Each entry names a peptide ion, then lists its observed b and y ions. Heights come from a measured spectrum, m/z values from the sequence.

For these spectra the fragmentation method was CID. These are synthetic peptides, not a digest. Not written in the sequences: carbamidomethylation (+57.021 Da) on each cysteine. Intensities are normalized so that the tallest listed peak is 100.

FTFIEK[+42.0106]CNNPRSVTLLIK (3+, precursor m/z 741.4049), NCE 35
	857.469 | 100 "y14(2+)"
	987.546 | 73 "y16(2+)"
	914.011 | 65 "y15(2+)"
	792.948 | 49 "y13(2+)"
	707.895 | 35 "y12(2+)"
	513.837 | 23 "y9(2+)"
	570.859 | 14 "y10(2+)"
	638.318 | 7 "b5"
	1038.551 | 7 "b17(2+)"
	509.276 | 6 "b4"
	627.880 | 6 "y11(2+)"
	1026.667 | 6 "y9"
	396.192 | 4 "b3"
	647.300 | 4 "b10(2+)"
	725.351 | 4 "b11(2+)"
	808.424 | 4 "b6"
	249.123 | 3 "b2"
	686.481 | 3 "y6"
	768.867 | 3 "b12(2+)"
	925.467 | 3 "b15(2+)"
	982.009 | 3 "b16(2+)"
	1196.541 | 3 "b9"
	773.513 | 2 "y7"
	929.614 | 2 "y8"
	968.455 | 2 "b7"
	1082.498 | 2 "b8"
	465.311 | 1 "y8(2+)"
	486.365 | 1 "y4"
	868.925 | 1 "b14(2+)"

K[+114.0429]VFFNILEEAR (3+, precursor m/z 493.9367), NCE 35
	504.241 | 100 "y4"
	617.325 | 79 "y5"
	432.242 | 70 "b6(2+)"
	309.166 | 42 "y5(2+)"
	863.477 | 42 "b6"
	375.199 | 34 "y3"
	617.827 | 33 "b9(2+)"
	750.393 | 30 "b5"
	553.306 | 18 "b8(2+)"
	246.156 | 7 "y2"
	619.332 | 7 "y10(2+)"
	342.214 | 6 "b2"
	365.708 | 6 "y6(2+)"
	569.798 | 5 "y9(2+)"
	175.119 | 4 "y1"
	252.624 | 4 "y4(2+)"
	636.350 | 4 "b4"
	653.346 | 4 "b10(2+)"
	422.730 | 3 "y7(2+)"
	730.409 | 3 "y6"
	318.679 | 1 "b4(2+)"
	489.282 | 1 "b3"
	976.561 | 1 "b7"

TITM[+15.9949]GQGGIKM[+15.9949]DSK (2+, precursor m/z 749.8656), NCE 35
	642.800 | 100 "y12(2+)"
	1265.586 | 69 "b12"
	234.145 | 31 "y2"
	624.302 | 31 "y5"
	592.276 | 23 "y11(2+)"
	851.429 | 23 "y8"
	1036.509 | 23 "y10"
	496.207 | 15 "y4"
	633.297 | 15 "b12(2+)"
	648.302 | 15 "b6"
	676.813 | 15 "b13(2+)"
	705.324 | 15 "b7"
	1352.618 | 15 "b13"
	794.408 | 8 "y7"
	875.429 | 8 "b9"

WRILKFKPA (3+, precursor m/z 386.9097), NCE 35
	486.821 | 100 "y8(2+)"
	569.356 | 64 "b4"
	462.271 | 52 "y4"
	187.108 | 48 "y2"
	590.366 | 27 "y5"
	343.188 | 24 "b2"
	456.272 | 24 "b3"
	352.229 | 18 "y6(2+)"
	231.639 | 12 "y4(2+)"
	295.687 | 12 "y5(2+)"
	315.203 | 12 "y3"
	535.337 | 12 "b8(2+)"
	697.451 | 12 "b5"
	349.229 | 9 "b5(2+)"
	422.763 | 9 "b6(2+)"
	285.182 | 6 "b4(2+)"
	408.771 | 6 "y7(2+)"
	844.519 | 6 "b6"
	228.640 | 3 "b3(2+)"

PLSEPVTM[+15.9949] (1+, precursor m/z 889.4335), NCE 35
	463.222 | 100 "y4"
	724.388 | 32 "b7"
	623.340 | 17 "b6"
	427.219 | 14 "b4"
	267.101 | 10 "y2"
	679.297 | 8 "y6"
	298.176 | 6 "b3"
	592.265 | 5 "y5"
	524.271 | 4 "b5"
	366.169 | 2 "y3"